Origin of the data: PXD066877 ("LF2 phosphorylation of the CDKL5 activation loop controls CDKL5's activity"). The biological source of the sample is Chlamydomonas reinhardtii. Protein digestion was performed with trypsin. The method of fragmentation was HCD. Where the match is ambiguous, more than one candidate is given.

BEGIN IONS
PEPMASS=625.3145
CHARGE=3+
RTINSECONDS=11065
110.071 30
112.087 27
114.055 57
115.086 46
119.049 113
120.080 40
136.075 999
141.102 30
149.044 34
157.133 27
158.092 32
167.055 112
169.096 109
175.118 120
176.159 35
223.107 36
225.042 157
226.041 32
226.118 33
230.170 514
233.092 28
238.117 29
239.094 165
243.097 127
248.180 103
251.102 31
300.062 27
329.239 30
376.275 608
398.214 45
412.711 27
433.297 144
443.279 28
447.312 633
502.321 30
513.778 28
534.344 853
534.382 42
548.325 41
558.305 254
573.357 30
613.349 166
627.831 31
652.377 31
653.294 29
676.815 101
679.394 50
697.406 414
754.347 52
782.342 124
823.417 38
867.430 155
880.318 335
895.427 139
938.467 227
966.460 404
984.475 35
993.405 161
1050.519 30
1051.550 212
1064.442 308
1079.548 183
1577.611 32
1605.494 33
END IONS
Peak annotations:
  376.275 y1
  447.312 y2
  534.344 y3
  697.406 y4
  114.055 b1
  243.097 b2
  880.318 b7
  993.405 b8
  1064.442 b9
  679.394 y4-H2O
  653.294 b6-H3PO4
  782.342 b7-H3PO4
  895.427 b8-H3PO4
  966.460 b9-H3PO4
  1079.548 b10-H3PO4
  223.107 internal-YS-CO
  233.092 internal-YS-H2O
  251.102 internal-YS
  112.087 R-NH3 immonium
  136.075 Y immonium
  230.170 whole tag
Match: (+42.01)-AEANS(+79.97)RELALYSAK(+229.16)
Confidence in the match: 99%
Mods: acetylation on the N-terminus, phosphorylation on S5 and a TMT 6/10/11-plex tag on K14
Elemental formula: C75[13C]4H130N20[15N]O29P
Calculated monoisotopic mass: 1872.9185 Da
Matched intensity: 66%
Backbone bonds with an ion: 9 of 13
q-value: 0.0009
Protein: 14-3-3-like protein (erb14, Q7X7A7)
Organism: Chlamydomonas reinhardtii
Neutral mass: 1872.922 Da
Order not fixed by the main ion series: A3-E7